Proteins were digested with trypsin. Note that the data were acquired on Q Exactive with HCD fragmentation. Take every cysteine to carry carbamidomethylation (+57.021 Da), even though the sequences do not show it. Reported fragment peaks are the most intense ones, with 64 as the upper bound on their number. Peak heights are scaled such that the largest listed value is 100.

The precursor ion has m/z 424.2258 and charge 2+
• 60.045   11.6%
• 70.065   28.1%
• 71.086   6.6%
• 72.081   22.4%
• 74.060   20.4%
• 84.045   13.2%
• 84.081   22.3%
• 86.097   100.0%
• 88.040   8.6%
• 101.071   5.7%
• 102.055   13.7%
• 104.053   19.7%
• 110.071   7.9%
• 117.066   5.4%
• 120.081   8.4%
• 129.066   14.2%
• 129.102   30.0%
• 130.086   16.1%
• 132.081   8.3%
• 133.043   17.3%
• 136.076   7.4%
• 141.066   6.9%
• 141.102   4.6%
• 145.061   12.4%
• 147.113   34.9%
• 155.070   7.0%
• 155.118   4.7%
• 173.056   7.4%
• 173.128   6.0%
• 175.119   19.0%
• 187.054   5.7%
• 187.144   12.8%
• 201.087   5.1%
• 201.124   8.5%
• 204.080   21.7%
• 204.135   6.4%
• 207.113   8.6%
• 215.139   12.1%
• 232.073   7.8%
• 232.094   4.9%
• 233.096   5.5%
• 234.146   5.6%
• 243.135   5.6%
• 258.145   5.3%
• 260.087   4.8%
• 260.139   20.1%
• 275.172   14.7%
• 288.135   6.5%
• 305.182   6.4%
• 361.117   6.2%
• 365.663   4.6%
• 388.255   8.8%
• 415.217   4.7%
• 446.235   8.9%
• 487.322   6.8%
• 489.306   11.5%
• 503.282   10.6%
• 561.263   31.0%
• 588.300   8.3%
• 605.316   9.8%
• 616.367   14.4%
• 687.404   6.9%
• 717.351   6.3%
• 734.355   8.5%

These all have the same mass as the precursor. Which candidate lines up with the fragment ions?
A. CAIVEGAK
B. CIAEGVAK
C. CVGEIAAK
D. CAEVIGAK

D, sequence CAEVIGAK. Looking at matched b and y ions, we get 6 for A, 3 for B, 2 for C and 8 for D.

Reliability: 0.99
Fragment annotation: 86.097 (imm. L/I) | 147.113 (y(1)) | 129.102 (y(1)-H2O) | 72.081 (imm. V) | 84.081 (imm. K-NH3) | 204.080 (a(2)) | 133.043 (a(1)) | 130.086 (y(1)-NH3) | 275.172 (y(3)) | 616.367 (y(6)) | 102.055 (imm. E) | 84.045 (imm. E-H2O) | 388.255 (y(4)) | 201.124 (y(2)-NH3) | 232.073 (b(2)) | 687.404 (y(7)) | 487.322 (y(5)) | 361.117 (b(3)) | 258.145 (y(3)-NH3) | 415.217 (precursor-H2O^2)